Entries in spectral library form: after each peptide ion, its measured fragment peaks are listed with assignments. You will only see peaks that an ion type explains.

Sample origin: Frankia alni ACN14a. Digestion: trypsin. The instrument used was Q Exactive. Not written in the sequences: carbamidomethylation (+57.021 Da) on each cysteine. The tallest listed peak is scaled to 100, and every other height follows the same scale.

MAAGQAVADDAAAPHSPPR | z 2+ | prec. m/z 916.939
175.0883|6 "a2";175.1186|19 "y1";203.0840|9 "b2"
257.1234|23 "internal AGQ";272.1706|16 "y2";274.1222|7 "b3"
328.1605|17 "internal AAGQ";352.1984|5 "y3-17";369.2242|58 "y3"
456.2549|18 "y4";459.2002|10 "b5";513.2155|7 "b6-17"
530.2397|19 "b6";612.2795|6 "b7-17";629.3098|7 "b7"
690.3687|91 "y6";761.3971|28 "y7";832.4396|23 "y8"
903.4836|32 "y9";1018.5067|34 "y10";1133.5305|38 "y11"
1204.5699|100 "y12";1303.6478|55 "y13";1374.6859|49 "y14"
Probability correct: 99%